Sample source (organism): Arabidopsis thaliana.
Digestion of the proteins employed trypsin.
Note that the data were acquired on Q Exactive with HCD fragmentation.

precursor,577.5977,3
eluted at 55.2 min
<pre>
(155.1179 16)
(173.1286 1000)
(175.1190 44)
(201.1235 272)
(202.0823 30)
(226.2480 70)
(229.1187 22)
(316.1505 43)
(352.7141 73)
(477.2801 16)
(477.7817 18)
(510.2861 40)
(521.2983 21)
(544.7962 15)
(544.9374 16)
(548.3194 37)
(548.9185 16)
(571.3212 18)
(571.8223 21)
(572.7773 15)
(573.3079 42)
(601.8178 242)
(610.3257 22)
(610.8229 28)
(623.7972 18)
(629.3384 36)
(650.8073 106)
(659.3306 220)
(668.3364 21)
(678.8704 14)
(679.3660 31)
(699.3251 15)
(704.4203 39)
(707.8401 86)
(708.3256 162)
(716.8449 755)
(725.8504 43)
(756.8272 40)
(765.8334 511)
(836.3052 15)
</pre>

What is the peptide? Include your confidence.
SLDDGGS[+79.9663]TVDRPYLR, probability 95%

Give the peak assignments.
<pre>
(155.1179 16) [n/a]
(173.1286 1000) [a2+]
(175.1190 44) [y1+]
(201.1235 272) [b2+]
(202.0823 30) [n/a]
(226.2480 70) [n/a]
(229.1187 22) [int LD]
(316.1505 43) [b3+]
(352.7141 73) [y5++]
(477.2801 16) [n/a]
(477.7817 18) [n/a]
(510.2861 40) [y8++]
(521.2983 21) [n/a]
(544.7962 15) [y9-H3PO4++]
(544.9374 16) [prec-H3PO4+++]
(548.3194 37) [y4+]
(548.9185 16) [n/a]
(571.3212 18) [n/a]
(571.8223 21) [n/a]
(572.7773 15) [n/a]
(573.3079 42) [y10-H3PO4++]
(601.8178 242) [y11-H3PO4++]
(610.3257 22) [n/a]
(610.8229 28) [n/a]
(623.7972 18) [n/a]
(629.3384 36) [n/a]
(650.8073 106) [y11++]
(659.3306 220) [y12-H3PO4++]
(668.3364 21) [n/a]
(678.8704 14) [n/a]
(679.3660 31) [n/a]
(699.3251 15) [n/a]
(704.4203 39) [y5+]
(707.8401 86) [n/a]
(708.3256 162) [y12++]
(716.8449 755) [y13-H3PO4++]
(725.8504 43) [n/a]
(756.8272 40) [y13-H2O++]
(765.8334 511) [y13++]
(836.3052 15) [n/a]
</pre>

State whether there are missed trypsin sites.
No missed sites.